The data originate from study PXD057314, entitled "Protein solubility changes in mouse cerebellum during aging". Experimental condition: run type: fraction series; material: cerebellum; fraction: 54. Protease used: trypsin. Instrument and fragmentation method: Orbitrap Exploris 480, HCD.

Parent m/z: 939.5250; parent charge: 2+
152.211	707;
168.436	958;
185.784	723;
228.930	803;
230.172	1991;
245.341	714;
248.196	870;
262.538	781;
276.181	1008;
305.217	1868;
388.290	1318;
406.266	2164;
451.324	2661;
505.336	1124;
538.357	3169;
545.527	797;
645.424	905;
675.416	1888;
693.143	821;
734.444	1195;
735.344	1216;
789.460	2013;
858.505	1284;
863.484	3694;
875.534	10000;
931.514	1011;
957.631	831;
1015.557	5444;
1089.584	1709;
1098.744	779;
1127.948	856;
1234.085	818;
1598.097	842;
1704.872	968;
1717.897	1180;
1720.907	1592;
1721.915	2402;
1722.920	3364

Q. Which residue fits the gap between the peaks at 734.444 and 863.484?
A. The peaks are 129.040 apart, matching glutamate (E) with residue mass 129.043.

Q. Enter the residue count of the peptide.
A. 11 residues in total.

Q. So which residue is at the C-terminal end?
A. K = lysine.

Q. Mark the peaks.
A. y1 = 451.324, y2 = 538.357, y3 = 675.416, y4 = 789.460, y6 = 1015.557, b1 = 406.266, b2 = 505.336, b4 = 734.444, b5 = 863.484, b7 = 1089.584, cleaved tag = 305.217

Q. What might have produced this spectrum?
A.
1. [TMTpro]-TVTQEPENHSK[TMTpro] (secure)

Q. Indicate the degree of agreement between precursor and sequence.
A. We calculate m/z 939.5143, so the error is +11.4 ppm.

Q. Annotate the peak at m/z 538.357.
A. What appears at m/z 538.357 is y2, namely the last 2 residues (SK), charge 1+.